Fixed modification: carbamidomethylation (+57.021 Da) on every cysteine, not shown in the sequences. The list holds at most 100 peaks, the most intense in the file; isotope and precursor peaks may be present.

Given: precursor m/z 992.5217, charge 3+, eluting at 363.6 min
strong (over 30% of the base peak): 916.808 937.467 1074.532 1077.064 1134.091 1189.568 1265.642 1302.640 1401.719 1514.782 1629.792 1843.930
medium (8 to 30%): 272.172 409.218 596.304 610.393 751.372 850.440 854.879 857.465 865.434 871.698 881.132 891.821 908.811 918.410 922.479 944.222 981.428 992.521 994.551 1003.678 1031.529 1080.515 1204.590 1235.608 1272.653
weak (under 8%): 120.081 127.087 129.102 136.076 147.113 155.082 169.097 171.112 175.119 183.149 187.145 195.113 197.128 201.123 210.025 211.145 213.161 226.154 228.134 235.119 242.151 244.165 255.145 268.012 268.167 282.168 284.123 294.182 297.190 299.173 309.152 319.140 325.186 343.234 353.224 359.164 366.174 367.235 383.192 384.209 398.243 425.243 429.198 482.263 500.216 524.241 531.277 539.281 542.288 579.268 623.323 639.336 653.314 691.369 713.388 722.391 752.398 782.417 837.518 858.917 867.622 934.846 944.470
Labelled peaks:
- 175.119: y1 +R
- 409.218: y3 +FS
- 524.241: y4 +D
- 623.323: y5 +V
- 751.372: y6 +Q
- 850.440: y7 +V
- 937.467: y8 +S
- 1074.532: y9 +H
- 1189.568: y10 +D
- 1302.640: y11 +I
- 1401.719: y12 +V
- 1514.782: y13 +L
- 1629.792: y14 +D
- 1843.930: y16 +DV
- 922.479: y16++
- 1077.064: y19++ +PLV
- 1134.091: y20++ +N
- 916.808: y25+++
- 171.112: b2 +LG
- 228.134: b3 +G
- 325.186: b4 +P
- 596.304: b7 +PSS
- 691.369: b8-H2O
- 297.190: a4
- 992.521: precursor+++
- 127.087: internal-GP-CO
- 155.082: internal-GP
- 183.149: internal-PL-CO
- 195.113: internal-PP
- 201.123: internal-SI
- 211.145: internal-PL
- 213.161: internal-LV
- 429.198: internal-VDVD
- 482.263: internal-PPSSI
- 639.336: internal-PLVDVD
- 120.081: immonium F
First choice: LGGPPSSINPLVDVDLVIDHSVQVDFSR (99%)
From protein: aconitate hydratase (BN1205_067770, B9Q836)
Position in protein: 262-289

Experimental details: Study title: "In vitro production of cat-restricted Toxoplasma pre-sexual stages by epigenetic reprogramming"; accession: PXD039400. Organisms in this study: Homo sapiens and Toxoplasma gondii RH. Digested with trypsin. The spectra were recorded on Q Exactive HF.